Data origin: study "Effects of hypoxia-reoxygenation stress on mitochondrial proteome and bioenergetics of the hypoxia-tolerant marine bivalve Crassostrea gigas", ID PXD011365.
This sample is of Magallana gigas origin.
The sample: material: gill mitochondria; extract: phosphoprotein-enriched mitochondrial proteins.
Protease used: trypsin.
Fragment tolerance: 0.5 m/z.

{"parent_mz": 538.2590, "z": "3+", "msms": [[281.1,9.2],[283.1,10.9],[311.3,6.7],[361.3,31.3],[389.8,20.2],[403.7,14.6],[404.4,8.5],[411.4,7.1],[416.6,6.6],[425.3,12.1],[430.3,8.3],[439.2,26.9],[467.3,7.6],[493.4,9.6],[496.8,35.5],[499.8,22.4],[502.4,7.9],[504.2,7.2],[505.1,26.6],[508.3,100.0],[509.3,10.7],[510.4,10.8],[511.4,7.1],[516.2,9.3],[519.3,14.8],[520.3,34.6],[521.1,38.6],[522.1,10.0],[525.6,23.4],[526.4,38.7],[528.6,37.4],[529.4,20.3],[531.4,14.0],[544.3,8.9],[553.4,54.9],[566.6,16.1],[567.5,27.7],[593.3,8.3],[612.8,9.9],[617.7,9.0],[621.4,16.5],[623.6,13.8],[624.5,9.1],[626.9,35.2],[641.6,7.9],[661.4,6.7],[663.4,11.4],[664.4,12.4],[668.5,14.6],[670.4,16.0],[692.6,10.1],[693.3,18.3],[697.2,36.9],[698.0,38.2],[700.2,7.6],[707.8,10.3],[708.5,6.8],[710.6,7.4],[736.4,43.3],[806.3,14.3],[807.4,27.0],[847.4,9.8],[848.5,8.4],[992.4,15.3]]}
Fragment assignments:
mz,ion
311.3,y5++
361.3,y3
403.7,b7++
404.4,y7++
430.3,b8-H2O++
439.2,b8++
496.8,b9++
508.3,y4
509.3,y4 M+1
544.3,b10-H2O++
553.4,b10++
617.7,b11-H2O++
621.4,y5
626.9,b11++
661.4,b12-H2O++
670.4,b12++
693.3,b6
736.4,y6
806.3,b7
807.4,y7
992.4,b9
Top candidate: SSKDDC(cam)IADLFSVR (confidence 0.99)
Modified residues: carbamidomethylation on C6
Monoisotopic mass: 1611.7563 Da
Precursor mass error: -0.7 ppm
Intensity explained: 43%
Neutral mass: 1611.755 Da